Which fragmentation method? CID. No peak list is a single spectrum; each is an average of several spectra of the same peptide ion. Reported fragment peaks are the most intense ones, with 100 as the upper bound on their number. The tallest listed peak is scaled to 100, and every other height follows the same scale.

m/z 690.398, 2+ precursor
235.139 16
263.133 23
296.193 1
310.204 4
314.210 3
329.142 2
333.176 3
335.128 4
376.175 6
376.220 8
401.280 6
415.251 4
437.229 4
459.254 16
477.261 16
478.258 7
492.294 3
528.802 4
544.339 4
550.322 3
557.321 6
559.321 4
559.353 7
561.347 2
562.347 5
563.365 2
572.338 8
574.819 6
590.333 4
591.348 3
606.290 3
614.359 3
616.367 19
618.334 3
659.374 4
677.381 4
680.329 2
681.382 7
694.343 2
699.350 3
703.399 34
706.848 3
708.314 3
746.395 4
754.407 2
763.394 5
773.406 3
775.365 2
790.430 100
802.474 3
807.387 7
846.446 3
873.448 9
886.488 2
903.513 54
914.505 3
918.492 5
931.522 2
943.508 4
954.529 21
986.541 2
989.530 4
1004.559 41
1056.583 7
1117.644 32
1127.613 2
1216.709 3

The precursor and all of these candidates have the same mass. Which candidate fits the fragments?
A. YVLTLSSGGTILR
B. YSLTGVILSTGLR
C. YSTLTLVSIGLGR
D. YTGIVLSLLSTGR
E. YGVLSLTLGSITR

Which one? A, YVLTLSSGGTILR. Matched b and y ions per candidate: 14 for A, 1 for B, 1 for C, 2 for D and 1 for E.

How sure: 99%
Assigned peaks: 401.28: y3; 559.35: y5; 616.37: y6; 703.40: y7; 790.43: y8; 903.51: y9; 1004.56: y10; 1117.64: y11; 559.32: y11++; 1216.71: y12; 263.13: b2; 376.22: b3; 477.26: b4; 677.38: b6; 773.41: y8-NH3; 886.49: y9-NH3; 986.54: y10-H2O; 550.32: y11-H2O++; 459.25: b4-H2O; 572.34: b5-H2O; 659.37: b6-H2O; 746.40: b7-H2O; 235.14: a2; 681.38: parent-H2O++; 415.25: internal-LTLS; 478.26: b4 isotope